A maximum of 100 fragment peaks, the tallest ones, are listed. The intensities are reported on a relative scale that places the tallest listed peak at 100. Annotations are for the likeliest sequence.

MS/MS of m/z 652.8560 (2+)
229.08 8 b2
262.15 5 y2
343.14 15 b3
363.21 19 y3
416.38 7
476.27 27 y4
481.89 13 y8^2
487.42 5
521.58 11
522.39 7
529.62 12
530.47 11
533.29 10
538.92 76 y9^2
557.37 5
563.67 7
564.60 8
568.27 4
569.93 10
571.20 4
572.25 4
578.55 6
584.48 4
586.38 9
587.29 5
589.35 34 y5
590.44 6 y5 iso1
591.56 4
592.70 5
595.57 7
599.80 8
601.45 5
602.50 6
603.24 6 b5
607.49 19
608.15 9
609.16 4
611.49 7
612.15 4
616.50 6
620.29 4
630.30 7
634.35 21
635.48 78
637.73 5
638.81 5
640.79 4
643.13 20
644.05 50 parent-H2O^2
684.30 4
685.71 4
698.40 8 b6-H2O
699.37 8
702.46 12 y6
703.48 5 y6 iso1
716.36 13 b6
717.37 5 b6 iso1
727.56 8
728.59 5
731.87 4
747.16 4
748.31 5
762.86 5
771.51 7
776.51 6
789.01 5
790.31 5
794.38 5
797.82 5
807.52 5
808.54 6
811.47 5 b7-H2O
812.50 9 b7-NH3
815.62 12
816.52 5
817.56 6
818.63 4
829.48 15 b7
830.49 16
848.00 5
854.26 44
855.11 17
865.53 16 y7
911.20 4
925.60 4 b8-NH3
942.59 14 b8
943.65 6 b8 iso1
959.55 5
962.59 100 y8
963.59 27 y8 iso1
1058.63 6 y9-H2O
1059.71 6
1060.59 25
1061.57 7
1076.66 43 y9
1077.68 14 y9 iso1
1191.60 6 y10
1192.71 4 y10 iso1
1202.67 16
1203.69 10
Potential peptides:
- LDNPYILITDK (high, 99%)
Modified residues: none
Elemental formula: C60H97N13O19
Bonds covered: 9 of 10
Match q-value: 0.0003
Residues the ladder does not order: D10-K11

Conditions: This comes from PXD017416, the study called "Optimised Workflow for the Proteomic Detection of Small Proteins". Taxonomy: Bacillus subtilis subsp. subtilis str. 168. Experimental condition: strain: 168 trp+; material: cells (intracellular proteins); extract: Arg-C digest; method: LTQ Orbitrap Elite, CID. Fragmentation | CID. Expect fragment mass errors of up to 0.5 m/z.